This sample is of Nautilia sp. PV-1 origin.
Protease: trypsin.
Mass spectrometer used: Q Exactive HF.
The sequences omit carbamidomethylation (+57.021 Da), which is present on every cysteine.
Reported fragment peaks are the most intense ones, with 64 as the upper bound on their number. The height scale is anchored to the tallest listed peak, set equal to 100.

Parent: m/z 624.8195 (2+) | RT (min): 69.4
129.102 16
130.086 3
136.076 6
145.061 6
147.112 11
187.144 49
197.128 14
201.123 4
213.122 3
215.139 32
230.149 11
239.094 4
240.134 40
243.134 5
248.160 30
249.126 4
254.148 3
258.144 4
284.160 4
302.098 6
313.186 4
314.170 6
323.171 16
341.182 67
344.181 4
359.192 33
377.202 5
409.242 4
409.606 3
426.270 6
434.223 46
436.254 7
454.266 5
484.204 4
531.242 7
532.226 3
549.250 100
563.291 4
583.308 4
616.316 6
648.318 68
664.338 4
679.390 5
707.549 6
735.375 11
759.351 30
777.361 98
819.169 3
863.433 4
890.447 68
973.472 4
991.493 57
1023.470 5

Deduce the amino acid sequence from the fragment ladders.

The precursor is at m/z 624.8195, its charge is 2+, and its neutral mass is 1247.624 Da.

y series (read from the C-terminus; start 19.018, water plus a proton):
y1 147.112: +128.094 = K
y2 248.160: +101.048 = T
y3 377.202: +129.042 = E
y4 434.223: +57.021 = G
y5 549.250: +115.027 = maybe D
y6 648.318: +99.068 = V
y7 777.361: +129.043 = E
y8 890.447: +113.086 = L/I
y9 991.493: +101.046 = T
MH+ exceeds the last y ion by 257.14, corresponding to maybe E + K, or R + T; order not shown

b ions: N-terminus first, starting mass one proton (1.007):
b2 145.061: +144.054 = maybe G + S; order not shown
b3 258.144: +113.083 = L/I
b4 359.192: +101.048 = T

The steps fix [144.054]LTLEV[115.027]GETK, where a mass stands for residues that they leave open. Mass does not tell L from I, so L stands for either.

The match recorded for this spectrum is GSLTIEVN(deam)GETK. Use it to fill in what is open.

144.054 = GS (calculated 144.053)
115.027 = N(deam) (calculated 115.027)
The peptide's calculated mass is 1247.625 Da.

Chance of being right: 0.99
Fragment annotation: 549.250 is y5+; 777.361 is y7+; 890.447 is y8+; 648.318 is y6+; 341.182 is b4-H2O+; 991.493 is y9+; 187.144 is internal LT-CO; 434.223 is y4+; 240.134 is b3-H2O+; 359.192 is b4+; 215.139 is internal LT; 759.351 is y7-H2O+; 248.160 is y2+; 129.102 is y1-H2O+; 197.128 is internal LT-H2O; 147.112 is y1+; 230.149 is a3+; 531.242 is y5-H2O+; 145.061 is b2+; 302.098 is internal N(deam)GE; 454.266 is b5-H2O+; 377.202 is y3+; 243.134 is internal IE; 258.144 is b3+; 583.308 is b6-H2O+; 201.123 is internal SL; 344.181 is internal TIE; 532.226 is y5-NH3+; 130.086 is y1-NH3+